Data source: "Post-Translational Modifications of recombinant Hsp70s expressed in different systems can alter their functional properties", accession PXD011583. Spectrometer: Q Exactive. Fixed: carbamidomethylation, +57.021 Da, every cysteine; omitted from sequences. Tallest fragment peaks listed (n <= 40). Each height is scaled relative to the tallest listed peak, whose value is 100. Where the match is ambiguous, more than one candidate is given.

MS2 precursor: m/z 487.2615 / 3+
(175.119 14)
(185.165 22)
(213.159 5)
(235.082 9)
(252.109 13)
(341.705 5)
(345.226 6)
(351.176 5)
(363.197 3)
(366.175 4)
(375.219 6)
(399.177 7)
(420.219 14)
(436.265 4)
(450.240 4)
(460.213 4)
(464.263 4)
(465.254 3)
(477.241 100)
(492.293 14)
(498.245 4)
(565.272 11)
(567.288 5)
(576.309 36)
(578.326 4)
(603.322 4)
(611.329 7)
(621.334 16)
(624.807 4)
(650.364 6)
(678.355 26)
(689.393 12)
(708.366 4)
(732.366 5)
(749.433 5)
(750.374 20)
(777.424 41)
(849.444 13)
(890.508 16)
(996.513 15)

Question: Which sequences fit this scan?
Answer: LVNHFVEEFK(ac)R (0.99)

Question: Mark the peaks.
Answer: 175.119 y1, 345.226 y2, 492.293 y3, 621.334 y4, 750.374 y5, 849.444 y6, 996.513 y7, 567.288 y8^2+, 213.159 b2, 464.263 b4, 611.329 b5, 420.219 b7^2+, 603.322 y4-H2O, 732.366 y5-H2O, 185.165 a2, 436.265 a4, 351.176 internal-VNH, 399.177 internal-NHF, 498.245 internal-VNHF

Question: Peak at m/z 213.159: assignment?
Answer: m/z 213.159 is assigned as b2, that is, the first 2 residues (LV), charge 1+.